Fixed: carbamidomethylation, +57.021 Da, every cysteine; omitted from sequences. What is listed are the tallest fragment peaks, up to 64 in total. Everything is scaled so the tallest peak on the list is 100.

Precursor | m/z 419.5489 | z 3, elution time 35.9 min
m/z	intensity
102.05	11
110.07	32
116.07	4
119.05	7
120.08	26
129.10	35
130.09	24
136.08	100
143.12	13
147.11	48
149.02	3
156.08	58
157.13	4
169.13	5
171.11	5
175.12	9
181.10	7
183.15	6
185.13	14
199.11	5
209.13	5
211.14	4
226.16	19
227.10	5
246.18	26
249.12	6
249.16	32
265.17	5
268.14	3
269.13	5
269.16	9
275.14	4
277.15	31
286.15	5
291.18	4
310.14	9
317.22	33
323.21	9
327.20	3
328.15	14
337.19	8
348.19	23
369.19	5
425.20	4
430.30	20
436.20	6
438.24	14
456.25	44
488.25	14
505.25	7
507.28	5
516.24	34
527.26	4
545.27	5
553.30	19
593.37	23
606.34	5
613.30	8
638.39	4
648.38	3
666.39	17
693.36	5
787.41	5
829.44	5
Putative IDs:
1) ERTEPVEFIH [confident, 99%]
Molecular formula: C56H85N15O18
Precursor mass error: +4.1 ppm
Intensity explained: 25%
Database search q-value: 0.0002
From protein: Nitroreductase domain-containing protein (HMPREF9195_02093, A0AA87NQE8)
Protein positions: 162-171
Measured neutral mass: 1255.625 Da
Residues whose order the peaks leave open: E1-R2, T3-E4, E7-F8
Assignments: 156.08 y1, 516.24 b4, 110.07 Imm-H, 120.08 Imm-F, 328.15 int TEP, 488.25 a4, 102.05 a1, 269.16 y2, 613.30 b5, 286.15 b2, 545.27 y4, 269.13 b2-NH3, 369.19 b3-H2O, 527.26 y4-H2O, 268.14 b2-H2O
Probable co-eluting peptide: KPTEPLYIAVK, charge 3, m/z 420.25; its peaks: 147.11 y1, 226.16 b2, 246.18 y2, 317.22 y3, 327.20 b3, 430.30 y4, 456.25 b4, 553.30 b5, 593.37 y5, 666.39 b6, 829.44 b7

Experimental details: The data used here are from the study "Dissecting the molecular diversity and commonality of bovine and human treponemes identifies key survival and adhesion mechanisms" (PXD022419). Comparative genomics of bovine digital dermatitis treponemes, human treponemes and a bovine gastrointestinal treponeme, supported by shotgun proteomics of the sequenced strains grown in routine culture. Proteomes were used to confirm expression of genes unique to bovine strains, such as the phosphate utilisation cluster and the mannuronic acid sugar pathway. Digestion: trypsin. Recorded on Q Exactive.